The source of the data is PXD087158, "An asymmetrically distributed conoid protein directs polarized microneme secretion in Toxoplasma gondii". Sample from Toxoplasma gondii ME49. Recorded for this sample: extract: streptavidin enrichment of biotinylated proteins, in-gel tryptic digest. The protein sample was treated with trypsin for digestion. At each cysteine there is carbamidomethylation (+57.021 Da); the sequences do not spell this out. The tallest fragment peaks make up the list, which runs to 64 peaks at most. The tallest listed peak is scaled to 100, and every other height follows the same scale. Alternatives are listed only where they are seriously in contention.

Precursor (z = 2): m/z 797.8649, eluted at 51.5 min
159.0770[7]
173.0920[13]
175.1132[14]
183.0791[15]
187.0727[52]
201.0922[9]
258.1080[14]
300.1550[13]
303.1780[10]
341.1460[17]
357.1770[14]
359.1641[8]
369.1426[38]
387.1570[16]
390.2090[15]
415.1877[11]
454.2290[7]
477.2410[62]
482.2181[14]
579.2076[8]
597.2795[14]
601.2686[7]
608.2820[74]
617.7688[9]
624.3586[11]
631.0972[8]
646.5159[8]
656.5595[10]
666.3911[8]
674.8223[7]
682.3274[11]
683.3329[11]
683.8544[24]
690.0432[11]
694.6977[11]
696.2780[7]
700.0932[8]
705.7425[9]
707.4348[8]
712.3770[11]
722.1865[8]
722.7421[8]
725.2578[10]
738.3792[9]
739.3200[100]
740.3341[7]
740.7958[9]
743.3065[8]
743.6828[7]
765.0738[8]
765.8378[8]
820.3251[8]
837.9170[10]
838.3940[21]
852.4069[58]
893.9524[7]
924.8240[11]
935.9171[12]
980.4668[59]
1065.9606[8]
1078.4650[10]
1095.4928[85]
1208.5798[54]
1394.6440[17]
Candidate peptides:
1) EAGELDQLMMSSQR (99%)
Chemical formula: C63H107N19O25S2
Calculated monoisotopic mass: 1593.7127 Da
Explained intensity: 63%
Bond coverage: 11 of 13
Protein: AP2 domain transcription factor AP2X-7 (AP2X7, S8GDK2)
Location: 585-598
Species: Toxoplasma gondii
Precursor neutral mass: 1593.715 Da
Annotated peaks: 159.0770 [int(GE-CO)], 173.0920 [a2], 183.0791 [b2-H2O], 187.0727 [int(GE)], 258.1080 [b3], 300.1550 [int(GEL)], 303.1780 [y2], 357.1770 [int(LDQ)], 369.1426 [b4-H2O], 390.2090 [y3], 477.2410 [y4], 608.2820 [y5], 739.3200 [y6], 838.3940 [b8-H2O], 852.4069 [y7], 980.4668 [y8], 1078.4650 [y9-NH3], 1095.4928 [y9], 1208.5798 [y10], 1394.6440 [y12]